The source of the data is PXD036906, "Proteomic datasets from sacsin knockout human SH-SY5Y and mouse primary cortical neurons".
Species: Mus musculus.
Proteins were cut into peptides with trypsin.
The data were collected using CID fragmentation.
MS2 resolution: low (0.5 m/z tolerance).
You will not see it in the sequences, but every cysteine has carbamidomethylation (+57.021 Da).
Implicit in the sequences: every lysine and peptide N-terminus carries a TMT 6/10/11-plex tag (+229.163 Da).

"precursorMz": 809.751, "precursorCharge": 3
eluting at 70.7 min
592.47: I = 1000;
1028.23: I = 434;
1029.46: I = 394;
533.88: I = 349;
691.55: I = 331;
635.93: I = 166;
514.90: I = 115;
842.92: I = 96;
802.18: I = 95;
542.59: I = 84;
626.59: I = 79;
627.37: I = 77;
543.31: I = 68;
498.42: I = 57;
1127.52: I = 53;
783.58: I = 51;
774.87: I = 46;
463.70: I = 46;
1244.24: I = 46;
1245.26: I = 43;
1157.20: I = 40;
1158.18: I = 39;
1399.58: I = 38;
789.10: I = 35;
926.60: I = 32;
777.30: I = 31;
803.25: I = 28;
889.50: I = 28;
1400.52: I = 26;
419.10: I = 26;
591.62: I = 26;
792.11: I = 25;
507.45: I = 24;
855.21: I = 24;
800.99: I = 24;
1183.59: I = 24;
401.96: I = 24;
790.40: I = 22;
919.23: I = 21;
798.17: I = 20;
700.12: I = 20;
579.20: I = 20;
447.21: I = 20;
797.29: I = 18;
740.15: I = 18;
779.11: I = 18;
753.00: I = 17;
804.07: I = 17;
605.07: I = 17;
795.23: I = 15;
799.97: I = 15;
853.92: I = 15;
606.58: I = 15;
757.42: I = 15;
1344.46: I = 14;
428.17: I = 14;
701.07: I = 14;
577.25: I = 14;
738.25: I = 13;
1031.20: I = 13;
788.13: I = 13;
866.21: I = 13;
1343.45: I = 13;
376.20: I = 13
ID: SPALASVASAVSEPEPQCELR
Match confidence: high
Formula: C100[13C]4H172N27[15N]O36S
Monoisotopic mass: 2426.2314 Da
Share of listed intensity explained: 63%
Bonds covered: 6 of 20
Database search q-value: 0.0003
Species: Mus musculus
Measured neutral mass: 2426.231 Da
Fragment ions: 514.90: y8(2+); 533.88: b10-18(2+); 542.59: b10(2+); 592.47: b11(2+); 635.93: b12(2+); 691.55: b13-18(2+); 700.12: b13(2+); 802.18: y6; 803.25: y6 iso1; 855.21: b7; 1028.23: y8; 1157.20: y9; 1183.59: b11; 1244.24: y10; 1245.26: y10 iso1; 1343.45: y11; 1399.58: b13; 1400.52: b13 iso1